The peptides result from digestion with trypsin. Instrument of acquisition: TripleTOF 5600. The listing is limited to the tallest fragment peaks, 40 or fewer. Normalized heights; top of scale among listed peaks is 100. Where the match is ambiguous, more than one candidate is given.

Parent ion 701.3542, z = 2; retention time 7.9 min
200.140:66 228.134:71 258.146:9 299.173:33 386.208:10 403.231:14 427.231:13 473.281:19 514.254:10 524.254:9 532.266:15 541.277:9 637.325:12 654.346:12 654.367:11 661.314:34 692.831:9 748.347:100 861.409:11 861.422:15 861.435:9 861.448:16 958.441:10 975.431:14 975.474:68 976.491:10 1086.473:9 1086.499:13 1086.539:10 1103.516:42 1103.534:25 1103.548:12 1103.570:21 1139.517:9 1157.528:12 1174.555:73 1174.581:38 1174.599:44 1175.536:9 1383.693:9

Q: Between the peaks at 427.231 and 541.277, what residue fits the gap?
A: gap=114.046; residue=asparagine (N); residue mass=114.043

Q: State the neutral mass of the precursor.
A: With 1.00728 as the proton mass, (m/z − 1.00728) × 2 = 1400.694 Da.

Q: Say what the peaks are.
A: 403.231: y3 +QQK; 532.266: y4 +E; 661.314: y5 +E; 748.347: y6 +S; 861.435: y7 +L; 975.474: y8 +N; 1103.534: y9 +Q; 1174.581: y10 +A; 228.134: b2 +NL; 299.173: b3 +A; 427.231: b4 +Q; 541.277: b5 +N; 654.367: b6 +L; 258.146: y2-NH3; 386.208: y3-NH3; 958.441: y8-NH3; 1086.499: y9-NH3; 524.254: b5-NH3; 637.325: b6-NH3; 200.140: a2; 692.831: precursor-NH3++

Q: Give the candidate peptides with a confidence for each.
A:
1. NLAQNLSEEQQK (prob. 99%)

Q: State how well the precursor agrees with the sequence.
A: The theoretical m/z is 701.3521, which gives an error of +3.0 ppm.

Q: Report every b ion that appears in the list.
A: b2, b3, b4, b5 and b6.

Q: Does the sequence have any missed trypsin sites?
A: None.

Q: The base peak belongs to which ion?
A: Identity of m/z 748.347: y6 - the last 6 residues (SEEQQK), charge 1+.